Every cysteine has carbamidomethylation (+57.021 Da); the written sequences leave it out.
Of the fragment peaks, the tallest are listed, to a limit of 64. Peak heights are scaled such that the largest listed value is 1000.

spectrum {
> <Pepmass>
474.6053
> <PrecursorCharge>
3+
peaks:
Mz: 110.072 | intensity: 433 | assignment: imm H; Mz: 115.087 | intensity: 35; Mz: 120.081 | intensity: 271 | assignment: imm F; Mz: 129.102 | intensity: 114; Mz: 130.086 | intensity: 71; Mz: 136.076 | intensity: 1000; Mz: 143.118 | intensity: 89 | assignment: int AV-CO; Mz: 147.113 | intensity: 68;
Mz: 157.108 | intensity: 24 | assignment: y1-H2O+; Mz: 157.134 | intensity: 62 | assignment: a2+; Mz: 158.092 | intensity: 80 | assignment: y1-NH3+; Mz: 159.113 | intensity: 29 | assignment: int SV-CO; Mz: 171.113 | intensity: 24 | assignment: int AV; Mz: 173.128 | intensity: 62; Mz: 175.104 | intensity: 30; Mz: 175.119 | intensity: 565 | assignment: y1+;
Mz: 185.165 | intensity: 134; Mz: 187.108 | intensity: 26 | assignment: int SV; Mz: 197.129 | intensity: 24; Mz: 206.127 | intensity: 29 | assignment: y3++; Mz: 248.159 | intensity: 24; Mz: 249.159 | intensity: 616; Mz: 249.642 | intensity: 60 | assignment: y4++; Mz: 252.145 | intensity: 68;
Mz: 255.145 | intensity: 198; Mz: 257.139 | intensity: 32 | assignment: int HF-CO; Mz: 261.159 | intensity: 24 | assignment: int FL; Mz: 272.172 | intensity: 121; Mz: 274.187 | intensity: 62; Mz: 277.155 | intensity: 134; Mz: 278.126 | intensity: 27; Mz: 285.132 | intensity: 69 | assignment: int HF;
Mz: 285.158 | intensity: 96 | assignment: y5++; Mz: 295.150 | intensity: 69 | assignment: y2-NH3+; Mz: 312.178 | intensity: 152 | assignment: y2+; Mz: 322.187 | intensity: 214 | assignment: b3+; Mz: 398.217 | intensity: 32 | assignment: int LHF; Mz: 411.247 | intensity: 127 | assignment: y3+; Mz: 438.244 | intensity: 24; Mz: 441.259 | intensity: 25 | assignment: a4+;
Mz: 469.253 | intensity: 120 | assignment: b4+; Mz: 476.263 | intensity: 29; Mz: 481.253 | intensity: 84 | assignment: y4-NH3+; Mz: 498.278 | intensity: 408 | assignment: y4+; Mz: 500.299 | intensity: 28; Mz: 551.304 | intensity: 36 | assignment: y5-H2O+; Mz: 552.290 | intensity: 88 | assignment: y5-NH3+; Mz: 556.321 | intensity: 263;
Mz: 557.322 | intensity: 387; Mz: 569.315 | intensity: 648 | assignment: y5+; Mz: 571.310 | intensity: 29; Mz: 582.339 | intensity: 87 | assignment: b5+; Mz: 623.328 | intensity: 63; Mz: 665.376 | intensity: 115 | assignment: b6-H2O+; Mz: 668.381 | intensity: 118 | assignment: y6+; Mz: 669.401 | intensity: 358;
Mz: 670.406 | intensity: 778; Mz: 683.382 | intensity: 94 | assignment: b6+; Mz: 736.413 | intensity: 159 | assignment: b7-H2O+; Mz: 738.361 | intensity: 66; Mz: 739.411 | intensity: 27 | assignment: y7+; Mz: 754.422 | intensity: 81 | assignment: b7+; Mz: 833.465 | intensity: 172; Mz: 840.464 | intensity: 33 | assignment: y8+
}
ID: ALHFLTAVASVHR (near certain, 99%)
Calculated monoisotopic mass: 1420.7939 Da
Cleavages seen: 10 of 12
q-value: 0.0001
Stretches of unproven order: A1-H3

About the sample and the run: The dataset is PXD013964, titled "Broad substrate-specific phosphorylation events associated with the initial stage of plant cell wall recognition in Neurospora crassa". The sample derives from Neurospora crassa. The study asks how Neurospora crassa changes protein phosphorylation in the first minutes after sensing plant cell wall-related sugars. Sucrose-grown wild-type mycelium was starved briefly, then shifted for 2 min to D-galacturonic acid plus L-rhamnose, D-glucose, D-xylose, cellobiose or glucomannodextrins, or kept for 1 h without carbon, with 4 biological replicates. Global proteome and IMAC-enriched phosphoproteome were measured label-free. The sample: strain: FGSC 2489; genotype: wild type; medium: Vogel's salts, pre-grown on 2% sucrose; treatment: glucomannodextrins; dose: 2 mM; time: 2 minute. Proteins were proteolysed with trypsin. MS used: Q Exactive.